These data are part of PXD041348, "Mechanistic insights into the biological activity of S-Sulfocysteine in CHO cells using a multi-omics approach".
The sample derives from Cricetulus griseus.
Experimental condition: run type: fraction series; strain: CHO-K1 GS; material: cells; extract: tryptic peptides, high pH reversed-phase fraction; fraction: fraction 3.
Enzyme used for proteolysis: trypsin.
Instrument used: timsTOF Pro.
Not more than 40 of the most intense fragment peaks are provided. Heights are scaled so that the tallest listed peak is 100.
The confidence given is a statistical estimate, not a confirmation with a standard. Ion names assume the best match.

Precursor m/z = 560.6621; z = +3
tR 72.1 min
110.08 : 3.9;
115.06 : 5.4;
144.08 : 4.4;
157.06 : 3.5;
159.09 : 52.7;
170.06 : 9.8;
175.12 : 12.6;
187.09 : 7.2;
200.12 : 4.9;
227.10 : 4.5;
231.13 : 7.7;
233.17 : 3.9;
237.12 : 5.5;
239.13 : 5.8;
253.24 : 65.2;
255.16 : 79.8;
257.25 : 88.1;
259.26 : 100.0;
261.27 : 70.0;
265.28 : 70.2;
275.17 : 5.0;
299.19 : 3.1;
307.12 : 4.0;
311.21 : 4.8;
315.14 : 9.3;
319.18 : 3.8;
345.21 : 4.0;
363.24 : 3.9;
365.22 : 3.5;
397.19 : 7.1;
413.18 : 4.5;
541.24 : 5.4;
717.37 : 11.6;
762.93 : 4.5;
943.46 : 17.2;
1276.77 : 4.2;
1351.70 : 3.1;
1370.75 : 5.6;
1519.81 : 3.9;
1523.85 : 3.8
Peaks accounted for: 175.12 y1 +R, 717.37 y5, 943.46 y7 +PE, 159.09 immonium W
Leading candidate: (+304.21)-K(+304.21)PEWQVER
Chance of being right: 90%
Modified residues: a TMTpro tag on the N-terminus and a TMTpro tag on K1; Formula: C64[13C]14H124N16[15N]4O20; Error: -0.4 ppm; Taxon: Cricetulus griseus; Precursor neutral mass: 1678.964 Da; Residues the ladder does not order: P2-E3, W4-E7